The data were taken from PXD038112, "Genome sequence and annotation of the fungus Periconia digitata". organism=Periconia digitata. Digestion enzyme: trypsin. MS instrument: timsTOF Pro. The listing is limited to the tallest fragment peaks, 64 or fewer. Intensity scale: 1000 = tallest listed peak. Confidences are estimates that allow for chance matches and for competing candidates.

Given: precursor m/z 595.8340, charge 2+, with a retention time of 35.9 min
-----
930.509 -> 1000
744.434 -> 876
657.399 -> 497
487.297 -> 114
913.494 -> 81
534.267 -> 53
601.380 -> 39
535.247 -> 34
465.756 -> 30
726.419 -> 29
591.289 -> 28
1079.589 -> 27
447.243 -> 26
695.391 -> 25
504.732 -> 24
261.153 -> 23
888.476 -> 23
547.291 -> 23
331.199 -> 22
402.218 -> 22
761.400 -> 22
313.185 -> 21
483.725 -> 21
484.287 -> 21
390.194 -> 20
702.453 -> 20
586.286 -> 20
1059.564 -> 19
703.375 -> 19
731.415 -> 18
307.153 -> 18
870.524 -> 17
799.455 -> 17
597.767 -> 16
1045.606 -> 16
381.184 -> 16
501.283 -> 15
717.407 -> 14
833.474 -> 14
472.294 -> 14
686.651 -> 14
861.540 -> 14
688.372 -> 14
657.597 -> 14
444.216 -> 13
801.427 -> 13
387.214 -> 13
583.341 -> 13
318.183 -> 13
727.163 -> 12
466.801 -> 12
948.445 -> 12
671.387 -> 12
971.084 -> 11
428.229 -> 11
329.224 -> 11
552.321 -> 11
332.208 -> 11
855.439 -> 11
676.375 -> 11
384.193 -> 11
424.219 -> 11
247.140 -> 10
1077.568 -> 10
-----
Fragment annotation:
y5: 487.297
y7 +GL: 657.399
y8 +S: 744.434
y9 +W: 930.509
y9²⁺: 465.756
y10 +F: 1077.568
b2 +LF: 261.153
b3 +W: 447.243
b4 +S: 534.267
b5 +G: 591.289
b7 +LG: 761.400
y6-NH3: 583.341
y8-H2O: 726.419
y9-NH3: 913.494
y10-H2O: 1059.564
GVGV internal: 313.185
Rank 1: LFWSGLGVGVR
ID confidence: 0.99
Alternative assignments: nothing close
Chemical formula: C57H87N15O13 | Calculated monoisotopic mass: 1189.6608 Da | Precursor error: -6.2 ppm | Bonds covered: 7 of 10 | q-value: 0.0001 | Protein: Uncharacterized protein (PDIGIT_LOCUS14181, A0A9W4UV91) | Protein's organism: Periconia digitata | Peptide ends: one end was not made by the enzyme